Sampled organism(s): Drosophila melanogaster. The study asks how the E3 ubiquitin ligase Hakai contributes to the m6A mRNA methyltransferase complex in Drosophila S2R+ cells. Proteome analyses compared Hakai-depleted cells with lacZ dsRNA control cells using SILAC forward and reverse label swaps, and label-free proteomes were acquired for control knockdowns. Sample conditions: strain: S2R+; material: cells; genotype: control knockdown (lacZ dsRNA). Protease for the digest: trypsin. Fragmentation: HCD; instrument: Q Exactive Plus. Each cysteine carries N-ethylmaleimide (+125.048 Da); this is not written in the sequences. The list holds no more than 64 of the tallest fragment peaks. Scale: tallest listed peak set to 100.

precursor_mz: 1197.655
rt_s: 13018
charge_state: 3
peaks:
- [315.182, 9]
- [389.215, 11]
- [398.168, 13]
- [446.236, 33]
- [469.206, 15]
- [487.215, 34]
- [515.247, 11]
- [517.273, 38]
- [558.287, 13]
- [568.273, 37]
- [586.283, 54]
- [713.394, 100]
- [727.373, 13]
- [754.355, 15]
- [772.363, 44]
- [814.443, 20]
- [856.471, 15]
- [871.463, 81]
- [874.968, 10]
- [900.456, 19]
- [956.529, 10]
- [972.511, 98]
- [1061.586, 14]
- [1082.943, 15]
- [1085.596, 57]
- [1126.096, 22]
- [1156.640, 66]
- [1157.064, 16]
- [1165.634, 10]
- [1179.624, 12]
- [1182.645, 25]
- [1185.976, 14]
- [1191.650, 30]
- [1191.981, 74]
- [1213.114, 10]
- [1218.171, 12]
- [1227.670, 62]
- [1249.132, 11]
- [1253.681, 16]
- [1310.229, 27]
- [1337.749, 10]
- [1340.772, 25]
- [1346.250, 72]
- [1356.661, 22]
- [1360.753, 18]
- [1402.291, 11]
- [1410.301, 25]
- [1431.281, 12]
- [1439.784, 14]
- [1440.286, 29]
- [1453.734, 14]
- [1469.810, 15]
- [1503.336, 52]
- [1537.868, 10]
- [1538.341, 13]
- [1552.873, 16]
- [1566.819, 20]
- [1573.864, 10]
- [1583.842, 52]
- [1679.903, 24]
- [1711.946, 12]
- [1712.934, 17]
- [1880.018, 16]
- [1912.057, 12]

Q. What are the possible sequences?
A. ATGDAAVWKPEVDILLSLKNELAALTGTPVAGGQGK (0.99)

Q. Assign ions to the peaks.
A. 389.22: y4, 446.24: y5, 517.27: y6, 713.39: y8, 814.44: y9, 871.46: y10, 972.51: y11, 1085.60: y12, 1156.64: y13, 1227.67: y14, 1469.81: y16, 1583.84: y17, 1711.95: y18, 856.47: y18^2, 1912.06: y20, 956.53: y20^2, 1346.25: y27^2, 1410.30: y28^2, 1503.34: y29^2, 1552.87: y30^2, 487.22: b6, 586.28: b7, 772.36: b8, 900.46: b9, 1453.73: b14, 727.37: b14^2, 1566.82: b15, 1679.90: b16, 1880.02: b18, 1061.59: b20^2, 1126.10: b21^2, 1182.65: b22^2, 1218.17: b23^2, 1253.68: b24^2, 1310.23: b25^2, 1360.75: b26^2, 1439.78: b28^2, 1337.75: y27-NH3^2, 398.17: b5-H2O, 469.21: b6-H2O, 568.27: b7-H2O, 754.36: b8-H2O, 874.97: b17-H2O^2, 1431.28: b28-NH3^2, 558.29: a7, 1191.65: parent-H2O^3, 1191.98: parent-NH3^3, 315.18: internal WK, 1440.29: b28^2 iso1

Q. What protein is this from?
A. Methionine--tRNA ligase, cytoplasmic (MetRS, A1ZBE9), residues 982 to 1017.